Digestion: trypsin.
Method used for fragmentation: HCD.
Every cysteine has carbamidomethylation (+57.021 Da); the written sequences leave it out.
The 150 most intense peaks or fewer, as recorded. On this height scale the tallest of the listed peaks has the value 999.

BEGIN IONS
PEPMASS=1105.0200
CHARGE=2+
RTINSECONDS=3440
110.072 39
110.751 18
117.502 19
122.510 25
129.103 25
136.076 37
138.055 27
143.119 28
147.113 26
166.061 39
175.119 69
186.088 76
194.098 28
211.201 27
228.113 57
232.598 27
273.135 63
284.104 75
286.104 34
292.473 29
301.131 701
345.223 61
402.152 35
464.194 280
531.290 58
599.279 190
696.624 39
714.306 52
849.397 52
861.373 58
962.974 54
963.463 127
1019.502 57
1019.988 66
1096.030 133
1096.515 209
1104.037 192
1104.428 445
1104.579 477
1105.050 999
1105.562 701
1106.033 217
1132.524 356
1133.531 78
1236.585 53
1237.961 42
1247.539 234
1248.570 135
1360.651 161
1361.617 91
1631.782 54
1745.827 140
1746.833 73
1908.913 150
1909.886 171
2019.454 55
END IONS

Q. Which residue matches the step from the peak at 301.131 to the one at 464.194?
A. They sit 163.063 apart, and that matches tyrosine (Y) (residue mass 163.063).

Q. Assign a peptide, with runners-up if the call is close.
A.
1. YHYNGTLLDGTLFDSSYSR [very strong]

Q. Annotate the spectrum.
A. 301.131 = b2, 1132.524 = y10, 464.194 = b3, 1247.539 = y11, 1096.515 = p-NH3^2, 599.279 = y5, 1360.651 = y12, 1908.913 = y17, 1745.827 = y16, 1096.030 = p-H2O^2, 1133.531 = y10 M+1, 1746.833 = y16 M+1, 175.119 = y1, 273.135 = a2, 861.373 = y7, 1631.782 = y15, 714.306 = y6, 849.397 = b7, 110.072 = Imm-H, 136.076 = Imm-Y

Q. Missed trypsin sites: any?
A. It has none.